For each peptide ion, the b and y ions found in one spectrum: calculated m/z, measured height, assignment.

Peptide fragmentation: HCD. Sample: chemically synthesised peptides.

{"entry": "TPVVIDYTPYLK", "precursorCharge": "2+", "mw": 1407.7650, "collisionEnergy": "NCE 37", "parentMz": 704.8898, "ions": [[147.113, 15, "y1"], [199.108, 40, "b2"], [260.197, 32, "y2"], [298.176, 54, "b3"], [397.245, 19, "b4"], [423.260, 8, "y3"], [510.329, 2, "b5"], [520.313, 100, "y4"], [621.361, 11, "y5"], [625.356, 4, "b6"], [784.424, 11, "y6"], [788.419, 2, "b7"], [889.467, 2, "b8"], [899.451, 17, "y7"], [1012.535, 20, "y8"], [1111.603, 14, "y9"], [1210.672, 4, "y10"]]}

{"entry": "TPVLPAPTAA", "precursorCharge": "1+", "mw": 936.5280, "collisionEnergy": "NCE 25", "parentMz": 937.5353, "ions": [[199.108, 2, "b2"], [298.176, 11, "b3"], [359.193, 27, "y4"], [411.260, 22, "b4"], [430.230, 2, "y5"], [508.313, 5, "b5"], [527.282, 100, "y6"], [579.350, 42, "b6"], [640.366, 19, "y7"], [676.403, 1, "b7"], [739.435, 1, "y8"], [777.451, 4, "b8"], [836.488, 2, "y9"], [848.488, 10, "b9"]]}

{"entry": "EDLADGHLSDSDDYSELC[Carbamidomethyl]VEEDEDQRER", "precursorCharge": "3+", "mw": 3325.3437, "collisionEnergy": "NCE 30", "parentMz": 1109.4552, "ions": [[175.119, 15, "y1"], [245.077, 24, "b2"], [294.664, 50, "y4^2"], [304.162, 5, "y2"], [352.178, 10, "y5^2"], [358.161, 16, "b3"], [416.699, 38, "y6^2"], [429.198, 3, "b4"], [474.212, 11, "y7^2"], [538.734, 14, "y8^2"], [544.225, 4, "b5"], [588.321, 25, "y4"], [601.246, 4, "b6"], [603.255, 10, "y9^2"], [652.789, 9, "y10^2"], [703.348, 3, "y5"], [732.805, 13, "y11^2"], [738.305, 37, "b7"], [789.347, 20, "y12^2"], [832.391, 10, "y6"], [851.389, 22, "b8"], [853.868, 3, "y13^2"], [875.340, 2, "b16^2"], [897.384, 7, "y14^2"], [938.421, 8, "b9"], [947.418, 3, "y7"], [978.916, 47, "y15^2"], [1036.429, 29, "y16^2"], [1076.460, 4, "y8"], [1093.943, 7, "y17^2"], [1137.459, 46, "y18^2"], [1194.972, 20, "y19^2"], [1238.488, 100, "y20^2"], [1255.507, 3, "b12"], [1295.030, 71, "y21^2"], [1363.560, 13, "y22^2"], [1370.534, 9, "b13"], [1392.070, 20, "y23^2"], [1449.584, 14, "y24^2"], [1749.672, 3, "b16"]]}

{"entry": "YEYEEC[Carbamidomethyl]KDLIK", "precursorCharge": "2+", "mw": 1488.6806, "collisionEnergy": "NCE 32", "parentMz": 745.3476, "ions": [[147.113, 40, "y1"], [260.197, 15, "y2"], [293.113, 100, "b2"], [373.281, 11, "y3"], [388.720, 1, "y6^2"], [453.242, 2, "y7^2"], [456.177, 9, "b3"], [488.308, 12, "y4"], [517.763, 5, "y8^2"], [559.211, 5, "b8^2"], [585.219, 4, "b4"], [599.295, 50, "y9^2"], [615.753, 1, "b9^2"], [616.403, 8, "y5"], [663.816, 15, "y10^2"], [714.262, 2, "b5"], [776.433, 18, "y6"], [874.292, 2, "b6"], [905.476, 29, "y7"], [1002.387, 1, "b7"], [1034.519, 28, "y8"], [1117.414, 15, "b8"], [1197.582, 44, "y9"], [1230.498, 12, "b9"], [1326.625, 6, "y10"], [1343.582, 4, "b10"]]}

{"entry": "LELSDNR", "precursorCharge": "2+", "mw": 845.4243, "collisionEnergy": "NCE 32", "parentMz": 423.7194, "ions": [[175.119, 6, "y1"], [243.134, 41, "b2"], [246.114, 1, "y4^2"], [289.162, 62, "y2"], [302.656, 1, "y5^2"], [356.218, 1, "b3"], [404.189, 6, "y3"], [491.221, 37, "y4"], [604.305, 100, "y5"], [733.348, 30, "y6"]]}

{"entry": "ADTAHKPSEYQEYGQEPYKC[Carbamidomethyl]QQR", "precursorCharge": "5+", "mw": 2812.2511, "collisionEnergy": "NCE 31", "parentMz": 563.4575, "ions": [[175.119, 6, "y1"], [187.071, 8, "b2"], [288.119, 4, "b3"], [303.178, 5, "y2"], [313.151, 1, "b9^3"], [327.164, 12, "y7^3"], [359.156, 1, "b4"], [360.185, 11, "y5^2"], [361.185, 1, "b7^2"], [410.191, 2, "b11^3"], [431.236, 6, "y3"], [441.716, 13, "y6^2"], [453.205, 2, "b12^3"], [469.222, 5, "b9^2"], [486.226, 2, "y11^3"], [490.243, 100, "y7^2"], [496.215, 7, "b5"], [526.567, 1, "b14^3"], [550.754, 15, "b10^2"], [554.764, 13, "y8^2"], [591.267, 28, "y4"], [612.267, 2, "b16^3"], [614.783, 20, "b11^2"], [618.793, 6, "y9^2"], [624.310, 8, "b6"], [626.281, 1, "y14^3"], [647.304, 64, "y10^2"], [679.305, 36, "b12^2"], [719.362, 20, "y5"], [721.363, 3, "b7"], [728.836, 21, "y11^2"], [760.836, 5, "b13^2"], [789.347, 6, "b14^2"], [793.357, 8, "y12^2"], [853.376, 2, "b15^2"], [880.387, 1, "b22^3"], [882.425, 10, "y6"], [937.437, 3, "b9"], [979.478, 19, "y7"], [1100.501, 3, "b10"], [1108.520, 3, "y8"], [1228.559, 1, "b11"], [1293.600, 1, "y10"], [1357.602, 1, "b12"]]}

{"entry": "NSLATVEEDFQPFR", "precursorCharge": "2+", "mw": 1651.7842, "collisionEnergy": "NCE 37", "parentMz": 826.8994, "ions": [[175.119, 27, "y1"], [202.082, 57, "b2"], [315.166, 74, "b3"], [322.187, 4, "y2"], [386.203, 10, "b4"], [419.240, 64, "y3"], [487.251, 3, "b5"], [547.299, 13, "y4"], [694.367, 100, "y5"], [809.394, 29, "y6"], [938.437, 38, "y7"], [1067.479, 83, "y8"], [1166.548, 49, "y9"], [1267.595, 70, "y10"], [1338.632, 63, "y11"], [1451.717, 7, "y12"]]}

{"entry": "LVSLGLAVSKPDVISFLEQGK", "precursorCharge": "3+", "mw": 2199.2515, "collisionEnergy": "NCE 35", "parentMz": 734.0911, "ions": [[147.113, 25, "y1"], [204.134, 28, "y2"], [213.160, 100, "b2"], [231.121, 5, "y4^2"], [300.192, 45, "b3"], [332.193, 32, "y3"], [461.235, 30, "y4"], [470.297, 10, "b5"], [574.320, 29, "y5"], [616.830, 7, "y11^2"], [680.877, 18, "y12^2"], [721.388, 17, "y6"], [724.393, 15, "y13^2"], [773.927, 9, "y14^2"], [808.420, 42, "y7"], [809.446, 32, "y15^2"], [865.988, 8, "y16^2"], [894.499, 29, "y17^2"], [921.504, 17, "y8"], [951.041, 5, "y18^2"], [994.557, 32, "y19^2"], [1020.572, 10, "y9"], [1232.652, 69, "y11"], [1360.747, 7, "y12"], [1447.779, 16, "y13"], [1546.848, 6, "y14"]]}